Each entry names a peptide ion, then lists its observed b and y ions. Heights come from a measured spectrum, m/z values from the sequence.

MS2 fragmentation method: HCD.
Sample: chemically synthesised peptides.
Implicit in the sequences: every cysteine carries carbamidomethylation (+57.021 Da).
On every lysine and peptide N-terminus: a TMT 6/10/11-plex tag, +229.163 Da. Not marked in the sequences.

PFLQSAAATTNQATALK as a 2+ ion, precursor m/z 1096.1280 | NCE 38
327.2230 : 3 <b1>
376.2757 : 100 <y1>
474.2914 : 82 <b2>
489.3598 : 51 <y2>
560.3969 : 45 <y3>
587.3754 : 59 <b3>
661.4446 : 38 <y4>
715.4340 : 57 <b4>
732.4817 : 23 <y5>
802.4661 : 40 <b5>
860.5403 : 10 <y6>
873.5032 : 41 <b6>
944.5403 : 45 <b7>
974.5832 : 11 <y7>
1015.5774 : 35 <b8>
1075.6309 : 10 <y8>
1116.6251 : 12 <b9>
1176.6786 : 13 <y9>
1217.6727 : 3 <b10>
1247.7157 : 10 <y10>
1318.7528 : 10 <y11>
1331.7157 : 6 <b11>
1389.7899 : 6 <y12>
1459.7743 : 4 <b12>
1476.8219 : 9 <y13>
1530.8114 : 3 <b13>
1604.8805 : 3 <y14>

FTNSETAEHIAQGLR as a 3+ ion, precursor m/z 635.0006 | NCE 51
175.1190 : 93 <y1>
288.2030 : 10 <y2>
345.2245 : 13 <y3>
377.2386 : 93 <b1>
473.2831 : 13 <y4>
478.2863 : 70 <b2>
544.3202 : 73 <y5>
548.2989 : 10 <y10^2+>
592.3292 : 100 <b3>
657.4042 : 43 <y6>
679.3613 : 67 <b4>
794.4631 : 17 <y7>
808.4039 : 60 <b5>
909.4515 : 30 <b6>
923.5057 : 3 <y8>
980.4886 : 13 <b7>
1109.5312 : 7 <b8>

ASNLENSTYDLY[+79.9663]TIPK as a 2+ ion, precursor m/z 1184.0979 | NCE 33
301.2073 : 6 <b1>
376.2757 : 6 <y1>
388.2393 : 4 <b2>
473.3285 : 100 <y2>
502.2823 : 7 <b3>
586.4125 : 7 <y3>
615.3663 : 7 <b4>
687.4603 : 6 <y4>
744.4089 : 13 <b5>
858.4518 : 8 <b6>
930.4899 : 4 <y5>
945.4839 : 5 <b7>
1043.5740 : 7 <y6>
1046.5316 : 5 <b8>
1158.6010 : 3 <y7>
1209.5948 : 5 <b9>
1321.6642 : 2 <y8>
1324.6218 : 13 <b10>
1422.7119 : 2 <y9>
1437.7059 : 4 <b11>
1509.7439 : 1 <y10>
1623.7869 : 1 <y11>
1680.7356 : 2 <b12>
1781.7832 : 2 <b13>
1894.8673 : 3 <b14>

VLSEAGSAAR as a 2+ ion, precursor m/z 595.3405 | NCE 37
175.1190 : 100 <y1>
246.1561 : 4 <y2>
317.1932 : 16 <y3>
329.2386 : 47 <b1>
404.2252 : 3 <y4>
442.3227 : 15 <b2>
461.2467 : 4 <y5>
529.3547 : 10 <b3>
532.2838 : 26 <y6>
658.3973 : 26 <b4>
661.3264 : 5 <y7>
729.4344 : 9 <b5>
748.3584 : 36 <y8>
786.4559 : 18 <b6>
861.4424 : 53 <y9>
873.4879 : 25 <b7>
944.5250 : 15 <b8>

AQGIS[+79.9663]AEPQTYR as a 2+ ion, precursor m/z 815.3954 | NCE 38
175.1190 : 54 <y1>
301.2073 : 67 <b1>
338.1823 : 14 <y2>
429.2659 : 43 <b2>
439.2299 : 8 <y3>
486.2874 : 38 <b3>
567.2885 : 5 <y4>
599.3714 : 19 <b4>
664.3413 : 100 <y5>
793.3839 : 6 <y6>
864.4210 : 11 <y7>
966.4495 : 2 <b7>

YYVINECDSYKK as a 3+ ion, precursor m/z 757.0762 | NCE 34
367.2704 : 7 <y2^2+>
376.2757 : 29 <y1>
393.2336 : 44 <b1>
448.8021 : 9 <y3^2+>
492.3181 : 100 <y4^2+>
549.8316 : 7 <y5^2+>
556.2969 : 48 <b2>
629.8469 : 19 <y6^2+>
655.3653 : 57 <b3>
694.3682 : 9 <y7^2+>
733.5336 : 6 <y2>
751.3897 : 43 <y8^2+>
768.4493 : 28 <b4>
807.9317 : 24 <y9^2+>
857.4659 : 14 <y10^2+>
882.4922 : 9 <b5>
938.9976 : 22 <y11^2+>
947.4765 : 6 <b11^2+>
983.6290 : 7 <y4>
1011.5349 : 9 <b6>
1258.6865 : 5 <y6>
1286.5924 : 10 <b8>

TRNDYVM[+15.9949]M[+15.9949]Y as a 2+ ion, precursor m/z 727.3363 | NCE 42
182.0812 : 10 <y1>
329.1166 : 3 <y2>
331.2179 : 2 <b1>
358.6981 : 100 <b4^2+>
440.2297 : 29 <b5^2+>
487.3190 : 2 <b2>
489.7639 : 18 <b6^2+>
563.2816 : 5 <b7^2+>
601.3619 : 2 <b3>
716.3889 : 35 <b4>
879.4522 : 19 <b5>
978.5206 : 12 <b6>

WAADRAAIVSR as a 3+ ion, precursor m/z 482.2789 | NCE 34
175.1190 : 39 <y1>
237.6554 : 2 <y4^2+>
262.1510 : 6 <y2>
361.2194 : 25 <y3>
386.7430 : 100 <y7^2+>
415.2296 : 33 <b5^2+>
416.2495 : 10 <b1>
444.2565 : 3 <y8^2+>
450.7481 : 5 <b6^2+>
474.3035 : 25 <y4>
479.7751 : 4 <y9^2+>
486.2667 : 20 <b7^2+>
487.2866 : 19 <b2>
515.2936 : 17 <y10^2+>
542.8087 : 42 <b8^2+>
545.3406 : 29 <y5>
558.3237 : 18 <b3>
592.3429 : 31 <b9^2+>
616.3777 : 33 <y6>
635.8589 : 33 <b10^2+>
673.3507 : 40 <b4>
1084.6101 : 1 <b8>

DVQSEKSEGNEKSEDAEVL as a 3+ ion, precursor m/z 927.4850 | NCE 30
132.1019 : 9 <y1>
231.1703 : 25 <y2>
345.1971 : 100 <b1>
444.2656 : 37 <b2>
572.3242 : 31 <b3>
573.3320 : 50 <b6^2+>
616.8480 : 25 <b7^2+>
659.3562 : 12 <b4>
681.3693 : 81 <b8^2+>
709.8800 : 9 <b9^2+>
766.9015 : 22 <b10^2+>
788.3987 : 31 <b5>
831.4228 : 44 <b11^2+>
997.0281 : 22 <y14^2+>
1010.0517 : 6 <b12^2+>
1061.5494 : 12 <y15^2+>
1105.0654 : 9 <y16^2+>
1119.6095 : 16 <y8>
1145.6566 : 6 <b6>
1175.6025 : 9 <b15^2+>
1211.1211 : 9 <b16^2+>
1218.6289 : 12 <y18^2+>
1275.6423 : 9 <b17^2+>
1419.7164 : 12 <y11>

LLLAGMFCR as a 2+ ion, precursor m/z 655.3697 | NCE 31
175.1190 : 38 <y1>
335.1496 : 5 <y2>
343.2543 : 83 <b1>
456.3383 : 65 <b2>
482.2180 : 4 <y3>
569.4224 : 47 <b3>
613.2585 : 2 <y4>
640.4595 : 33 <b4>
670.2800 : 32 <y5>
697.4810 : 40 <b5>
741.3171 : 55 <y6>
828.5215 : 60 <b6>
854.4011 : 62 <y7>
967.4852 : 100 <y8>
975.5899 : 37 <b7>
1135.6205 : 17 <b8>

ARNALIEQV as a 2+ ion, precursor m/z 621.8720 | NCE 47
118.0863 : 21 <y1>
246.1448 : 6 <y2>
301.2073 : 20 <b1>
321.6979 : 100 <b4^2+>
378.2399 : 83 <b5^2+>
434.7820 : 35 <b6^2+>
457.3084 : 15 <b2>
499.3032 : 27 <b7^2+>
571.3514 : 24 <b3>
601.3555 : 6 <y5>
642.3885 : 48 <b4>
755.4725 : 58 <b5>
868.5566 : 11 <b6>
997.5992 : 10 <b7>